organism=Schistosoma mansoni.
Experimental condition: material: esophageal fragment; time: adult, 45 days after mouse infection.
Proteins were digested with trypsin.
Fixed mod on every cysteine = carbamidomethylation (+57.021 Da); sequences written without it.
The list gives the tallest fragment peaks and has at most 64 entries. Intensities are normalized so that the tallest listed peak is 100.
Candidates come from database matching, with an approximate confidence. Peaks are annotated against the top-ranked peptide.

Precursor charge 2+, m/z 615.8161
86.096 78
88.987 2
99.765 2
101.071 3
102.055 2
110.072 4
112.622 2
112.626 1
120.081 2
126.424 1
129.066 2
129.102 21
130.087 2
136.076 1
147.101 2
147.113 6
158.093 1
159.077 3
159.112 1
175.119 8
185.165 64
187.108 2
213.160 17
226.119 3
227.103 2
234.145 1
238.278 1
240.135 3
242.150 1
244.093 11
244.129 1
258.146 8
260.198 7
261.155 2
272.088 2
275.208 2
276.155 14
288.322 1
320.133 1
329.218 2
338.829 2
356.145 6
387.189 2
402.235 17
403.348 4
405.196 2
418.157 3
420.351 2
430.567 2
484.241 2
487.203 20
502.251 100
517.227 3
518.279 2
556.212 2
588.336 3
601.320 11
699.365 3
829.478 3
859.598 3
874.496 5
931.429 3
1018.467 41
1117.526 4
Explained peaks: y1 +K 147.113 | y2 +E 276.155 | y3 +E 405.196 | y5 +VP 601.320 | y8 +SN[Deamidated]Q 931.429 | y9 +S 1018.467 | y10 +V 1117.526 | b2 +IV 213.160 | b5 +SSN[Deamidated] 502.251 | y1-H2O 129.102 | y1-NH3 130.087 | y2-H2O 258.146 | y3-H2O 387.189 | b5-H2O 484.241 | a2 185.165 | int. VS-CO 159.112 | int. VS 187.108 | int. PE 227.103 | int. N[Deamidated]Q 244.093 | int. PEE 356.145 | int. SSN[Deamidated]Q 418.157 | Imm-L/I 86.096 | Imm-Q 101.071 | Imm-E 102.055
ID: IVSSN[Deamidated]QVPEEK, 70%; alternatively IVSSNQ[Deamidated]VPEEK, 25%
Organism: Schistosoma mansoni
Observed mass: 1229.618 Da